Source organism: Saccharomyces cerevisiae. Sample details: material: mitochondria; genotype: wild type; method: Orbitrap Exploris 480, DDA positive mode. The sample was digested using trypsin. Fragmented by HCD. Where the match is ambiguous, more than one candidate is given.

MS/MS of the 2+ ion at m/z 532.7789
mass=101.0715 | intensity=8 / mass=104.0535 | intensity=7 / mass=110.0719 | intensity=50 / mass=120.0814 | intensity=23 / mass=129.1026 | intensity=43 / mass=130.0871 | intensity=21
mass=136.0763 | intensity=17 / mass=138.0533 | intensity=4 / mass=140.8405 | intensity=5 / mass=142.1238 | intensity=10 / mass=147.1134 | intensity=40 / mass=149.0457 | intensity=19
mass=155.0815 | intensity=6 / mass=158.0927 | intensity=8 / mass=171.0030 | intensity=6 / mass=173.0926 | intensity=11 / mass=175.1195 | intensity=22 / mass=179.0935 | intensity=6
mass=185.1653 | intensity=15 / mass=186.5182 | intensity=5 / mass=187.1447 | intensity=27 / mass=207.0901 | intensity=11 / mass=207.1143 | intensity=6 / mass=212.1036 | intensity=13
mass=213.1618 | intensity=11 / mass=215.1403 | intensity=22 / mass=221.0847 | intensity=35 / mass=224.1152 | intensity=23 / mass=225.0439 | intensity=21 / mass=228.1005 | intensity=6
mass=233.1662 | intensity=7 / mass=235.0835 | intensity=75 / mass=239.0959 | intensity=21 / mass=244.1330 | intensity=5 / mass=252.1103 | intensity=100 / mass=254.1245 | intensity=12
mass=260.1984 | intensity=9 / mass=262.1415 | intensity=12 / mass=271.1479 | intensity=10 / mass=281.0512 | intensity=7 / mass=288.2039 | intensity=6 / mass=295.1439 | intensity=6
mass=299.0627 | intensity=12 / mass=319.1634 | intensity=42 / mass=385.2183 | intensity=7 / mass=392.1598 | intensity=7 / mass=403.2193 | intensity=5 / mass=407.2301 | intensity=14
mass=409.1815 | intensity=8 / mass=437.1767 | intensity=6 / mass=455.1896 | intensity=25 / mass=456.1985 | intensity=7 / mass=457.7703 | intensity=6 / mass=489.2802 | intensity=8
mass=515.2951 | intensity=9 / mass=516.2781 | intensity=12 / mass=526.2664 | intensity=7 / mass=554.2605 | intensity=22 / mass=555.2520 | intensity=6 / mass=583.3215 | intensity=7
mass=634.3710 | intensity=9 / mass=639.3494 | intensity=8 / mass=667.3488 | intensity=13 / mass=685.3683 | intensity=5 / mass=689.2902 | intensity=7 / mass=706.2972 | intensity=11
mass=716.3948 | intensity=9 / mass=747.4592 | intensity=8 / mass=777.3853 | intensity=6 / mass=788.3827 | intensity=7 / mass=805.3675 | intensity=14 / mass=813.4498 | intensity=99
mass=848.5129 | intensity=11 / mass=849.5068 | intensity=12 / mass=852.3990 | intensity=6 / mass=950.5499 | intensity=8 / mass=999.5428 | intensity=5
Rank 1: NHPGGQDVIK, near certain
Modified residues: none
Backbone bonds with an ion: 5 of 9
Protein's organism: Saccharomyces cerevisiae
Cleavage: one end was not made by the enzyme
Order taken from the database: N1-H2, G4-D7
Ion assignments: imm(Q) (101.0715), imm(H) (110.0719), y1-H2O (129.1026), y1-NH3 (130.0871), y1 (147.1134), int. PGG (212.1036), a2 (224.1152), b2-NH3 (235.0835), b2 (252.1103), y2 (260.1984), y8(2+) (407.2301), int. PGGQD (455.1896), int. PGGQDV (554.2605), b7 (706.2972), y7 (716.3948), b8 (805.3675), y8 (813.4498)